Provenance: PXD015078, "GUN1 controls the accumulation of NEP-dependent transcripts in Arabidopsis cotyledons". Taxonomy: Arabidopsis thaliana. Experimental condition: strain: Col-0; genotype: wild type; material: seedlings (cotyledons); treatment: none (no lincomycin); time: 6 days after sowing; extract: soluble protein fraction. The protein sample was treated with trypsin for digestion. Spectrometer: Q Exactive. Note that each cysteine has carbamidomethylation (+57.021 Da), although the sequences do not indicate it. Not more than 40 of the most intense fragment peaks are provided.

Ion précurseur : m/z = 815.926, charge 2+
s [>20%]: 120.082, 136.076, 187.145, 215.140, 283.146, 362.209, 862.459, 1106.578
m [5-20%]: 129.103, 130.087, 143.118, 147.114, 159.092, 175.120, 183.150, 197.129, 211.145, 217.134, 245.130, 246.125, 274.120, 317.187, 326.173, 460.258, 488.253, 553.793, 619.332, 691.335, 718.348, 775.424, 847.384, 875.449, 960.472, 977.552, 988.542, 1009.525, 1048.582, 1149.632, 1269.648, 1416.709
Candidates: {"TIFYPFSGVTEELK": 0.99}
Calculated mass: 1629.8290 Da
Share of listed intensity explained: 76%
Backbone bonds with an ion: 8 of 13
Neutral mass: 1629.837 Da
Peak annotations:
immonium F 120.082
y1-H2O 129.103
y1-NH3 130.087
immonium Y 136.076
y1 147.114
a2 187.145
b2-H2O 197.129
b2 215.140
int. PF-CO 217.134
int. PF 245.130
b3 362.209
int. PFSGV 488.253
y10(2+) 553.793
y5 619.332
y7 775.424
y8 862.459
y9 1009.525
y10 1106.578
y11 1269.648
y12 1416.709